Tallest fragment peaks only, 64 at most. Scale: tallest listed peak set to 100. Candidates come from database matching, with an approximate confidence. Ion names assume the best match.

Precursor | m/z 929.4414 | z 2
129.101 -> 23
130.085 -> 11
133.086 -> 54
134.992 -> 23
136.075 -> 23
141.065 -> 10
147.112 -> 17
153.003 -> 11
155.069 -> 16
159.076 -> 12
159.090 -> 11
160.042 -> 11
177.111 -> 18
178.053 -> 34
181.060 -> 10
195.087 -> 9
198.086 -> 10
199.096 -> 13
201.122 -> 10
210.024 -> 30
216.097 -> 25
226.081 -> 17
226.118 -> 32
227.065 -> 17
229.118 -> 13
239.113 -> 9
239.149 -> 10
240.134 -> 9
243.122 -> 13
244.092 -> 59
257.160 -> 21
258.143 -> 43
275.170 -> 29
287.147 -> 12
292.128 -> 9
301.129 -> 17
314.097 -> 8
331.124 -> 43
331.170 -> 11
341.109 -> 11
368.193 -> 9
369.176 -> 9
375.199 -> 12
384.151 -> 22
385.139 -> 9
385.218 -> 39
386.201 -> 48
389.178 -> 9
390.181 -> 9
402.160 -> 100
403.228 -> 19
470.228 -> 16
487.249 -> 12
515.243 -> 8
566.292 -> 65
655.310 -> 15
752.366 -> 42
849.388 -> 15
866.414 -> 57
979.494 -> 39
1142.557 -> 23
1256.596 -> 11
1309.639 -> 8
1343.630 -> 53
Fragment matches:
| m/z | ion |
|---|---|
| 147.112 | y1 +K |
| 275.170 | y2 +Q |
| 403.228 | y3 +Q |
| 566.292 | y4 +Y |
| 752.366 | y5 +W |
| 866.414 | y6 +N |
| 979.494 | y7 +L |
| 1142.557 | y8 +Y |
| 1256.596 | y9 +N |
| 1343.630 | y10 +S |
| 159.076 | b2 +AS |
| 402.160 | b4 +QD |
| 515.243 | b5 +I |
| 129.101 | y1-H2O |
| 130.085 | y1-NH3 |
| 257.160 | y2-H2O |
| 258.143 | y2-NH3 |
| 385.218 | y3-H2O |
| 386.201 | y3-NH3 |
| 849.388 | y6-NH3 |
| 141.065 | b2-H2O |
| 384.151 | b4-H2O |
| 487.249 | a5 |
| 198.086 | SQ-H2O internal |
| 201.122 | IS internal |
| 216.097 | SQ internal |
| 229.118 | DI internal |
| 244.092 | QD internal |
| 292.128 | YQ internal |
| 301.129 | NW internal |
| 331.124 | SQD internal |
| 136.075 | Y immonium |
| 159.090 | W immonium |
Candidate: ASQDISNYLNWYQQK
Confidence in the match: confident
Molecular formula: C83H120N22O27 | Theoretical neutral mass: 1856.8693 Da | Precursor mass error: -0.6 ppm | Matched intensity: 66% | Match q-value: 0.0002 | Stretches of unproven order: A1-S2, Q3-D4

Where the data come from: Origin (species): Mus musculus. Enzymatic digestion was performed using trypsin. The spectra were recorded on Q Exactive HF. Multiply charged fragments may be listed at their singly charged m/z, since the data were charge-deconvoluted.